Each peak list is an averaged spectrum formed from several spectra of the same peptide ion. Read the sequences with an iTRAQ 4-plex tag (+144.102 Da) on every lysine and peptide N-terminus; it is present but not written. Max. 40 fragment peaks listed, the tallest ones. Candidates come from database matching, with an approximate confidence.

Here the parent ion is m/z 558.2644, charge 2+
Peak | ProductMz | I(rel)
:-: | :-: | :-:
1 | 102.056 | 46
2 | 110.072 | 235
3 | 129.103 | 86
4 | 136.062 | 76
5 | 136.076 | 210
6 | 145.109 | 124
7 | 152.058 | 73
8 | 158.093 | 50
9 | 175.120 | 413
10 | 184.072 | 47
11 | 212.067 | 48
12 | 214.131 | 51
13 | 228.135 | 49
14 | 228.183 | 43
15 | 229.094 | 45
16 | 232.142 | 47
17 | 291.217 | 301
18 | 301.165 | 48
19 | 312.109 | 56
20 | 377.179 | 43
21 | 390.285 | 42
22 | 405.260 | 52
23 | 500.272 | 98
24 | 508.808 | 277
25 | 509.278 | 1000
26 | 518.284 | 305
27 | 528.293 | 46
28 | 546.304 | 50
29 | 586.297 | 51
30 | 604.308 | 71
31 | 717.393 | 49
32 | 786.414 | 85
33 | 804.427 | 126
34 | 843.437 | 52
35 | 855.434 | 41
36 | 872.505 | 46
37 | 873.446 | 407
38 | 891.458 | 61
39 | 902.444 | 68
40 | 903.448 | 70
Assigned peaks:
| m/z | ion |
|---|---|
| 175.120 | y1 |
| 377.179 | y3 |
| 604.308 | y5 |
| 717.393 | y6 |
| 804.427 | y7 |
| 312.109 | b1 |
| 158.093 | y1-NH3 |
| 586.297 | y5-H2O |
| 786.414 | y7-H2O |
| 301.165 | b2-H3PO4 |
| 528.293 | b4-H3PO4 |
| 843.437 | b7-H3PO4 |
| 509.278 | precursor-H3PO4^2 |
| 228.135 | internal IN |
| 145.109 | tag ion |
Leading candidate: S[Phospho]SINISDR (confidence 75%) or SS[Phospho]INISDR (confidence 25%)

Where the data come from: The sample comes from Plasmodium falciparum. The technique used to fragment the peptides was HCD.